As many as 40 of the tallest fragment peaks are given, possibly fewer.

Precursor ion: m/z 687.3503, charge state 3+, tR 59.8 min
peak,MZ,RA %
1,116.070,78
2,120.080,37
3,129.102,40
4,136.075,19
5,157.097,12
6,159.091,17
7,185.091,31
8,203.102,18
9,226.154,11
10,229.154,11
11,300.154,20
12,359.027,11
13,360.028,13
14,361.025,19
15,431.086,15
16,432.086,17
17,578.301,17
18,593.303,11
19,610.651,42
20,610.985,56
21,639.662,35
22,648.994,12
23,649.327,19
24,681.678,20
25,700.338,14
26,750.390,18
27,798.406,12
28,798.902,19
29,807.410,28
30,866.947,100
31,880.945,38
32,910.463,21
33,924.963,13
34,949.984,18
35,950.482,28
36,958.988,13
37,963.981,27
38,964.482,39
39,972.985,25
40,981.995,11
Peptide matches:
1. WDRELISERWKNFPSP: 0.90
PTMs: none
Mass error: +0.7 ppm
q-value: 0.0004
Precursor neutral mass: 2059.029 Da
Stretches of unproven order: W1-L5, I6-R9, W10-K11
Marked peaks: {"y(1)": 116.070, "immonium F": 120.080, "immonium W": 159.091, "y(2)-H2O": 185.091, "y(2)": 203.102, "y(3)": 300.154, "b(9) 2+": 593.303, "precursor-NH3 3+": 681.678, "b(5)": 700.338, "b(11) 2+": 750.390, "b(12)-H2O 2+": 798.406, "b(12)-NH3 2+": 798.902, "b(12) 2+": 807.410, "b(13) 2+": 880.945, "b(15)-H2O 2+": 963.981, "b(15)-NH3 2+": 964.482, "b(15) 2+": 972.985}

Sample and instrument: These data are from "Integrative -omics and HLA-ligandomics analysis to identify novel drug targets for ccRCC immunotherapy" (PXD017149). Source organism: Homo sapiens. Sample conditions: material: tumor tissue; clinical group: clear cell renal cell carcinoma; extract: HLA class II peptides (Tü39 and L243 immunoprecipitation). There was no protease digestion in this experiment. The fragmentation method was HCD, and the measurements were made on LTQ Orbitrap.